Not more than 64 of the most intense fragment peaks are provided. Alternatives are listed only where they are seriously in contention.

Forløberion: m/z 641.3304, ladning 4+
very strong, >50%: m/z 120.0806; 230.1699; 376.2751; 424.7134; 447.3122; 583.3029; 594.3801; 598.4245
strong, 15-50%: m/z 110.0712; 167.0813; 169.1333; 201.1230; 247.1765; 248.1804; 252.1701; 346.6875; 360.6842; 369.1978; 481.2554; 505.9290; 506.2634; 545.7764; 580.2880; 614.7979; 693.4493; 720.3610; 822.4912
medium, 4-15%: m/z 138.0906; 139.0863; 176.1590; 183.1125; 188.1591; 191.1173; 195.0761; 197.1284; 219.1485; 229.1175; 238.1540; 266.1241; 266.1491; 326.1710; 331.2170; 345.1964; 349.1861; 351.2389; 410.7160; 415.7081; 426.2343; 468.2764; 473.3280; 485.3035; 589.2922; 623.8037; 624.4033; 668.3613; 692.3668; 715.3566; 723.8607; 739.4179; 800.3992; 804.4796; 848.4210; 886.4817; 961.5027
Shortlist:
- [+229.1629]-THDHQLESS[+79.9663]LSPVEVFAK[+229.1629] | 40%
- [+229.1629]-THDHQLES[+79.9663]SLSPVEVFAK[+229.1629] | 40%
- [+229.1629]-THDHQLESSLS[+79.9663]PVEVFAK[+229.1629] | 20%
The site of the modification is ambiguous.
From protein: Kinetochore-associated protein DSN1 homolog (DSN1, Q9H410)
Organism: Homo sapiens
Fragment ions (top candidate):
447.3122 → y_2
376.2751 → y_1
594.3801 → y_3
120.0806 → imm F
230.1699 → intact tag
583.3029 → b_3
424.7134 → b_5²⁺
110.0712 → imm H
545.7764 → b_7²⁺
720.3610 → b_4
169.1333 → PV-CO internal
693.4493 → y_4
360.6842 → b_4²⁺
481.2554 → b_6²⁺
822.4912 → y_5
580.2880 → b_8-H2O²⁺
201.1230 → LS internal
848.4210 → b_5
589.2922 → b_8²⁺
331.2170 → b_1
183.1125 → LS-H2O internal
723.8607 → b_11-H3PO4²⁺
197.1284 → PV internal
623.8037 → b_9-H3PO4²⁺
326.1710 → PVE internal
415.7081 → b_5-H2O²⁺
468.2764 → b_2
266.1241 → HQ internal
229.1175 → VE internal
692.3668 → a_4
804.4796 → y_5-H2O
961.5027 → b_6

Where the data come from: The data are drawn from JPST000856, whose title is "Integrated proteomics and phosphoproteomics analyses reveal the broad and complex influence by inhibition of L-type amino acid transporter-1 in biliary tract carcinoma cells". The sample derives from Homo sapiens. Digestion was done with trypsin. Instrument for these spectra: Q Exactive.